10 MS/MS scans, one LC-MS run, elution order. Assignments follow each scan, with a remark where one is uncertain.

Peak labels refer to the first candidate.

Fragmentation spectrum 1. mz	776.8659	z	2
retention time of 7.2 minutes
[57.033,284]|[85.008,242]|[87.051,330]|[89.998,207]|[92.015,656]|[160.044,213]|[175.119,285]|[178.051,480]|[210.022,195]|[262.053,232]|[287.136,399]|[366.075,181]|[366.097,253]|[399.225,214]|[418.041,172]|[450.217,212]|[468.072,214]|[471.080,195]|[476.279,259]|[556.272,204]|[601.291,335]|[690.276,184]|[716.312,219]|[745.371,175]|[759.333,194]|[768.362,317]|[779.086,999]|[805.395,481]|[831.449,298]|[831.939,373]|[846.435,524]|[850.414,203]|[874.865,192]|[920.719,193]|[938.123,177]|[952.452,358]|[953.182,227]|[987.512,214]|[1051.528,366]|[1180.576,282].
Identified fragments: y1 at 175.119, b3 at 287.136, y4 at 476.279, b6 at 601.291, prec-17^2 at 768.362, y9 at 952.452, y10 at 1051.528
Peptide: TANSQVM[+15.9949]GSANSTLR
Reliability: medium, 75%
Observed mass: 1551.717 Da

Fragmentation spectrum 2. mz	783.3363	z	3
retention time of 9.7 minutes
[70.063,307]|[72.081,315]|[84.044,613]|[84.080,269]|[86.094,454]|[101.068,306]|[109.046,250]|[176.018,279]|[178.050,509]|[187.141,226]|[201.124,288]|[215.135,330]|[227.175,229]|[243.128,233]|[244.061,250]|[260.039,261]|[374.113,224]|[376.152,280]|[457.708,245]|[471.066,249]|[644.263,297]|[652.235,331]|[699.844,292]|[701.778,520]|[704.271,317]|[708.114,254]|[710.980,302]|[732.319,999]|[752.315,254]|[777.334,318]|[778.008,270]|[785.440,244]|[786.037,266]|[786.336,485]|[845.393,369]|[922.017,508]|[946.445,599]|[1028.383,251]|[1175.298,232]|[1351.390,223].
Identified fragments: imm. P at 70.063, imm. V at 72.081, imm. E-18 at 84.044, imm. K-17 at 84.080, imm. L/I at 86.094, b3 at 374.113, b11^2 at 652.235, b12^2 at 701.778, y6 at 732.319, b13^2 at 752.315, prec-18^3 at 777.334, y7 at 845.393, y8 at 946.445, b9-18 at 1028.383
Peptide: EDEN[+0.9840]GKQDEEQVTIEEDSPR
Reliability: low, 45%
Runners-up: EDENGKQ[+0.9840]DEEQVTIEEDSPR [very low, 5%]
Observed mass: 2346.987 Da

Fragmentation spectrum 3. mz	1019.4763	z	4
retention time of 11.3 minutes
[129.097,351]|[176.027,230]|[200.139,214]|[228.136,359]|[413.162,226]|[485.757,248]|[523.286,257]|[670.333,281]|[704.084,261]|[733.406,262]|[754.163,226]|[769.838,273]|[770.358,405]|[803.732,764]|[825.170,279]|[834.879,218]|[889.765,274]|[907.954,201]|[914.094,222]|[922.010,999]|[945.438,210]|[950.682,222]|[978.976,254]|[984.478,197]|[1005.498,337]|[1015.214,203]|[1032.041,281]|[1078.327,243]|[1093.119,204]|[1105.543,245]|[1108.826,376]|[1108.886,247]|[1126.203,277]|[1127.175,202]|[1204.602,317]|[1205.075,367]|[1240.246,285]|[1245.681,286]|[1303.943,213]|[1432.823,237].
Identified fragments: -
Peptide: no confident match
Observed mass: 4073.876 Da

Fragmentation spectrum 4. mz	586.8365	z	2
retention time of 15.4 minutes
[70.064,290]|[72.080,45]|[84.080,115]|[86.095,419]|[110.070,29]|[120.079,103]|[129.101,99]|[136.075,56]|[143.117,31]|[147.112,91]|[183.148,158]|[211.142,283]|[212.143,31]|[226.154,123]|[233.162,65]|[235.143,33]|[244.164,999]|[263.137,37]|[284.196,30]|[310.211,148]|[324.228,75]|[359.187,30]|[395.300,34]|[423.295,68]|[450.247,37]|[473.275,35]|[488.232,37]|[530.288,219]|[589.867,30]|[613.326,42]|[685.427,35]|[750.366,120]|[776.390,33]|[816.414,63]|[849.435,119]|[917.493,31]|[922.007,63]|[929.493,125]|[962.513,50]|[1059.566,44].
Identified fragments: imm. P at 70.064, imm. V at 72.080, imm. K-17 at 84.080, imm. L/I at 86.095, y1-18 at 129.101, imm. Y at 136.075, y1 at 147.112, a2 at 183.148, b2 at 211.142, b2 iso1 at 212.143, y2-18 at 226.154, int. VY-28 at 235.143, y2 at 244.164, int. VY at 263.137, int. PLV at 310.211, b3 at 324.228, y3 at 359.187, a4 at 395.300, b4 at 423.295, int. PLVY at 473.275, y4 at 488.232, y9^2 at 530.288, b6 at 685.427, y6 at 750.366, y7 at 849.435, b8 at 929.493, y8 at 962.513, y9 at 1059.566
Peptide: IPLVYVEDPK
Reliability: high, 99%
Molecular formula: C56H89N11O16
Calculated monoisotopic mass: 1171.6489 Da
Mass error: +8.2 ppm
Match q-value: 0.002
Observed mass: 1171.658 Da
Peptide ends: one end was not made by the enzyme

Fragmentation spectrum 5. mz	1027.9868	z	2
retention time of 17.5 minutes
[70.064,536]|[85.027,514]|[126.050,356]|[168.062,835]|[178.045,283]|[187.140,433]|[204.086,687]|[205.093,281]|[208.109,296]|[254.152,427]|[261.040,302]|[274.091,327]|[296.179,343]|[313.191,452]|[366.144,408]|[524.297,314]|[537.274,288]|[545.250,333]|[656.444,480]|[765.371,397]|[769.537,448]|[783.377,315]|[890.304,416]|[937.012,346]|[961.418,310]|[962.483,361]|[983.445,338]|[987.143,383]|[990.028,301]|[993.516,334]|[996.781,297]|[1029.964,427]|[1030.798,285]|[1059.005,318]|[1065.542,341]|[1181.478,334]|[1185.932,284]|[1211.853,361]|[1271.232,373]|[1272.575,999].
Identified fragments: -
Peptide: no reliable match
Observed mass: 2053.959 Da

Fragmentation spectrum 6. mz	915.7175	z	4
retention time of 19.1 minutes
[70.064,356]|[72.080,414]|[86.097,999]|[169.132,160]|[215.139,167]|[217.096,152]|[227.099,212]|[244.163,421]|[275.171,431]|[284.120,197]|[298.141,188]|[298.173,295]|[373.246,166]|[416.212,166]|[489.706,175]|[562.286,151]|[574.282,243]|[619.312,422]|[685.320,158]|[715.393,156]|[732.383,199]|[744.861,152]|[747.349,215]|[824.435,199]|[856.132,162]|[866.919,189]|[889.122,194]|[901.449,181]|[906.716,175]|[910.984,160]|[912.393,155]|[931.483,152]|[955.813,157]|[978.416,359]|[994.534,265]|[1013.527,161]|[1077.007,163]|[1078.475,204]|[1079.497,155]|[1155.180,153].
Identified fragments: imm. P at 70.064, imm. V at 72.080, imm. L/I at 86.097, y2 at 244.163, b3-18 at 298.141, y9^2 at 489.706, y7 at 747.349, y9 at 978.416, b18-18^2 at 994.534
Peptide: DTVVKPLIVEPEGIEKEETFNTLVC[+57.0215]ASETGEPK with an M+1 precursor
Reliability: low, 45%
Runners-up: DTVVKPLIVEPEGIEKEETFN[+0.9840]TLVC[+57.0215]ASETGEPK [very low, 10%]
Observed mass: 3658.841 Da (M+1 peak)

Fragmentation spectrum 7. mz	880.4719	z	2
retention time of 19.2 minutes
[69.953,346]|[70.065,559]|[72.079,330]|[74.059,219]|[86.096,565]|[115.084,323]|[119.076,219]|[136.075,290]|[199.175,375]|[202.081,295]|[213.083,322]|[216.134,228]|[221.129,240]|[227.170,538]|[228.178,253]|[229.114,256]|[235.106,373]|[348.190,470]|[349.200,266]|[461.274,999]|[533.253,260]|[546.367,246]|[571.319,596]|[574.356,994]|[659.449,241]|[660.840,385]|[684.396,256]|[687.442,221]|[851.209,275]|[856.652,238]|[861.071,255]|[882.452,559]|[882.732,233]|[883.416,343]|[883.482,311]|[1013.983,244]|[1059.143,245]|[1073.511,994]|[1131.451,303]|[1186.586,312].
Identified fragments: imm. P at 70.065, imm. V at 72.079, imm. L/I at 86.096, imm. Y at 136.075, int. IYA at 348.190, b4 at 461.274, b5 at 574.356, a6 at 659.449, b6 at 687.442, y11 at 1073.511, y12 at 1186.586
Peptide: LIYAILPDGEVVGDSAK
Reliability: low, 60%
Observed mass: 1758.929 Da

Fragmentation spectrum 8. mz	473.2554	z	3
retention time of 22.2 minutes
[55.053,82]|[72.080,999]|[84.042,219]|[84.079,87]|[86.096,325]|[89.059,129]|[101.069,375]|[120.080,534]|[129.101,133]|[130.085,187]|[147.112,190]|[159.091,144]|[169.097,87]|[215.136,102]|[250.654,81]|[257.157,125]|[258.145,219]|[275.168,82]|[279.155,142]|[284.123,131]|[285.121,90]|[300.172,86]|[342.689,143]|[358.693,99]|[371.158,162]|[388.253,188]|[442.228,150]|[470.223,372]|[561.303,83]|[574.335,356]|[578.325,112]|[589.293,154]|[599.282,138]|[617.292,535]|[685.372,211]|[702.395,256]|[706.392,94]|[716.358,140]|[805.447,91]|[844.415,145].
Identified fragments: imm. V at 72.080, imm. K-17 at 84.079, imm. L/I at 86.096, imm. Q at 101.069, imm. F at 120.080, y1-18 at 129.101, y1-17 at 130.085, y1 at 147.112, imm. W at 159.091, int. PA at 169.097, y2-17 at 258.145, y2 at 275.168, y4-17^2 at 279.155, int. PAD at 284.123, int. WL at 300.172, b4 at 371.158, y3 at 388.253, a5 at 442.228, b5 at 470.223, y4 at 574.335, a6 at 589.293, b6-18 at 599.282, b6 at 617.292, y5-17 at 685.372, y5 at 702.395, b7 at 716.358, b8 at 844.415
Peptide: SPADVFVQWLQK
Reliability: high, 98%
Molecular formula: C67H100N16O18
Calculated monoisotopic mass: 1416.7402 Da
Mass error: +3.0 ppm
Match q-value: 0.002
Observed mass: 1416.744 Da
Peptide ends: one end was not made by the enzyme

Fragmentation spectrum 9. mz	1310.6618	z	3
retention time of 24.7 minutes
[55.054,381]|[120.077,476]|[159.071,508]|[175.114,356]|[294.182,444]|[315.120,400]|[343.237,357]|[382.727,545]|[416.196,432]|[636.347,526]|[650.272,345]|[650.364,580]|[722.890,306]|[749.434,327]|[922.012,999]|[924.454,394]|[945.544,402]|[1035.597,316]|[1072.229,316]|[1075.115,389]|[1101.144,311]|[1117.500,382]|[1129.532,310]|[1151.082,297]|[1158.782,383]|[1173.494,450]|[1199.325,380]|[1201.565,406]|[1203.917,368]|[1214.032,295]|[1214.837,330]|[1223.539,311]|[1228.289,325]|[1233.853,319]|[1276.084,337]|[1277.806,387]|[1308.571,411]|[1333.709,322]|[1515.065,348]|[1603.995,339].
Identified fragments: y5 at 636.347, y6 at 749.434, y8 at 945.544
Peptide: TQPVGPTVDGGAQVQQAVNIEC[+57.0215]LSDFAEAPVLSVQFR with an M+2 precursor
Reliability: low, 45%
Runners-up: TQPVGPTVDGGAQVQQAVN[+0.9840]IEC[+57.0215]LSDFAEAPVLSVQFR with an M+1 precursor [very low, 5%]
Observed mass: 3928.964 Da (M+2 peak)

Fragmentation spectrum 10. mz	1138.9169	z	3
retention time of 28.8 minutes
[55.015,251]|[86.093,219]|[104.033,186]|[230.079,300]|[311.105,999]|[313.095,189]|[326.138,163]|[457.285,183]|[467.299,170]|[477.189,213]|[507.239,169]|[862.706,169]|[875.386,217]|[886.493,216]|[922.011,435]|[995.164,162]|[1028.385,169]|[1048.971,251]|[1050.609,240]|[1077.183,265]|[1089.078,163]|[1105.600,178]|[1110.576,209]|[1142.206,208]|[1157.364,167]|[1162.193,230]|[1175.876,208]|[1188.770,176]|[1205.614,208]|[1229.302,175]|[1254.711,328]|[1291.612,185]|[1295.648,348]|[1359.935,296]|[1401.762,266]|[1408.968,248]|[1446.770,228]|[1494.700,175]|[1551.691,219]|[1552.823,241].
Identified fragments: -
Peptide: no confident match
Observed mass: 3413.729 Da

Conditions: This sample is of Sus scrofa domesticus origin. Sows were inseminated with one of three cumulative boar ejaculate fractions (F1 sperm-rich fraction; F2 F1 plus intermediate fraction; F3 F2 plus post-sperm-rich fraction) or left non-inseminated as controls, with five sows per group. Six days later, extracellular vesicles were isolated from oviductal and uterine flushings and their protein cargo was profiled. These runs appear to be oviductal samples, with the four groups coded A–D. The digestion used trypsin. Ions fragmented via CID.